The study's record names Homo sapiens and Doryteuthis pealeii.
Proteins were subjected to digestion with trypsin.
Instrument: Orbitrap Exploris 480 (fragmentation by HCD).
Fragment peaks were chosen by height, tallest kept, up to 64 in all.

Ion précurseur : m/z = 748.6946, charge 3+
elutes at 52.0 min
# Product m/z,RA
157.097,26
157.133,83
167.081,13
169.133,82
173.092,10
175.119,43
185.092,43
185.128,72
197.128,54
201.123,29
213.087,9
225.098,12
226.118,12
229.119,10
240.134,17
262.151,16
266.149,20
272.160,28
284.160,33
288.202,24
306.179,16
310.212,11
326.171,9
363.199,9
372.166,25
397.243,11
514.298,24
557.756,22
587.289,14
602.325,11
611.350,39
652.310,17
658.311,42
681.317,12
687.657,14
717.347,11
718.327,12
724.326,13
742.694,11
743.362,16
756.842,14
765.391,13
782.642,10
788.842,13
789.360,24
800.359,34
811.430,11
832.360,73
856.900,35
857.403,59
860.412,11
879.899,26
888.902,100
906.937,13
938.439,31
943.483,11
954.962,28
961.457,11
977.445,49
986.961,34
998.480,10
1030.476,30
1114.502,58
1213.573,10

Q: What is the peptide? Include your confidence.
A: ALSPVLSEM(ox)SVHSTAMSHTSR - secure, 99%

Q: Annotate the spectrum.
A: 157.097 internal SP-CO | 157.133 a2 | 167.081 internal SP-H2O | 169.133 internal PV-CO | 173.092 internal TA | 175.119 y1 | 185.092 internal SP | 185.128 b2 | 197.128 internal PV | 201.123 internal LS | 225.098 internal HS | 262.151 y2 | 266.149 internal SPV-H2O | 272.160 b3 | 284.160 internal SPV | 310.212 internal PVL | 363.199 y3 | 397.243 internal LSPV | 557.756 y10++ | 587.289 y5 | 658.311 y18+++ | 718.327 y6 | 724.326 y13++ | 742.694 parent-H2O+++ | 756.842 y14-CH4SO++ | 788.842 y14++ | 789.360 y7 | 800.359 y15-CH4SO++ | 832.360 y15++ | 856.900 y16-CH4SO++ | 857.403 y16-CH4SO++ isotope | 879.899 y16-H2O++ | 888.902 y16++ | 938.439 y17++ | 954.962 y18-CH4SO++ | 977.445 y9 | 986.961 y18++ | 998.480 y19-CH4SO++ | 1030.476 y19++ | 1114.502 y10 | 1213.573 y11